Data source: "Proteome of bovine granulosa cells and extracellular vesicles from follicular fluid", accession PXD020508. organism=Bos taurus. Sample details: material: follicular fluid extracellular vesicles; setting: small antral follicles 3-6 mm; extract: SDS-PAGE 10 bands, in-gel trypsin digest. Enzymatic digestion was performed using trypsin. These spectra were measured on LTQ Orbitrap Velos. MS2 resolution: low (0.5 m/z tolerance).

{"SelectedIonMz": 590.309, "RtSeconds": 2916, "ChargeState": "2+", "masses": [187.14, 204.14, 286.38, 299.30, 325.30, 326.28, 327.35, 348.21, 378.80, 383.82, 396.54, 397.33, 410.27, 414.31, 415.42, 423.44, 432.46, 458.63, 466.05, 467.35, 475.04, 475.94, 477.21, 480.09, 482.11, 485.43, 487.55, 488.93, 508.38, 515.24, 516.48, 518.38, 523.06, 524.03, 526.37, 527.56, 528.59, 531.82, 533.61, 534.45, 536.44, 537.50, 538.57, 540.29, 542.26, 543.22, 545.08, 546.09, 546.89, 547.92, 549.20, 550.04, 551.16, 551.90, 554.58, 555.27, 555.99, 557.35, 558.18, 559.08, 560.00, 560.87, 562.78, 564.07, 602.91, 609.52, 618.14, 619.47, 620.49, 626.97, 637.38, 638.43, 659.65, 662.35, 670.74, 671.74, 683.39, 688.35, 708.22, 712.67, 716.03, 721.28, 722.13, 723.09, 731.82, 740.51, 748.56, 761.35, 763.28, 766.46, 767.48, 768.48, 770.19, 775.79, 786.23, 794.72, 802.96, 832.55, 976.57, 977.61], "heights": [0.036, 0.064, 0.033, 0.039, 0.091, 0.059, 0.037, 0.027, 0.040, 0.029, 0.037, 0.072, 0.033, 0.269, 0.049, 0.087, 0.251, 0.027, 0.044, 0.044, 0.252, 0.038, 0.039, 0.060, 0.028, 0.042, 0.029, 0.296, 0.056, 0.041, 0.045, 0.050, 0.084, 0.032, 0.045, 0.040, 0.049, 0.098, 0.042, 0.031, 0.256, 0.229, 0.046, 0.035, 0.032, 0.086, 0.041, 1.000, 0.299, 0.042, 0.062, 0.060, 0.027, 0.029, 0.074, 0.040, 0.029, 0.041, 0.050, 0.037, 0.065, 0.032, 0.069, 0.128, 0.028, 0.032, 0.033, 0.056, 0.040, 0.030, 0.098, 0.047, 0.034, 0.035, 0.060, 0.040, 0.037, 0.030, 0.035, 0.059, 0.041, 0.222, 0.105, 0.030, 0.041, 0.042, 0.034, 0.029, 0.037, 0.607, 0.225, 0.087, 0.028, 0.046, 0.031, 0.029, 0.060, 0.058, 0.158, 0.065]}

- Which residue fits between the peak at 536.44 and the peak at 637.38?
  The separation is 100.94, consistent with threonine (T) at residue mass 101.05.

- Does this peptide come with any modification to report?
  No, none.

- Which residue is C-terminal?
  Residue: alanine (A).

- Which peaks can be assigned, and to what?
  204.14 → y2 +NA
414.31 → y4 +PL
543.22 → y5 +E
536.44 → b4
637.38 → b5 +T
766.46 → b6 +E
432.46 → b7²⁺ +P
976.57 → b8 +L
488.93 → b8²⁺
546.09 → b9²⁺ +N
187.14 → y2-NH3
518.38 → b4-H2O
619.47 → b5-H2O
508.38 → a4
423.44 → b3 or b7-H2O²⁺
415.42 → y4 isotope
638.43 → b5 isotope
767.48 → b6 isotope
977.61 → b8 isotope

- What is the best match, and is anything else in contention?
  #1 REHLTEPLNA 99%

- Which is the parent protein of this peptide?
  CKLF like MARVEL transmembrane domain containing 6 (CMTM6, F1N680), residues 173 to 182.

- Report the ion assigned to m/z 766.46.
  The ion b6 accounts for m/z 766.46: the first 6 residues (REHLTE), charge 1+.

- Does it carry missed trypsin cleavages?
  The sequence shows 1: after R1.

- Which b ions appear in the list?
  b4, b5, b6, b7, b8 and b9.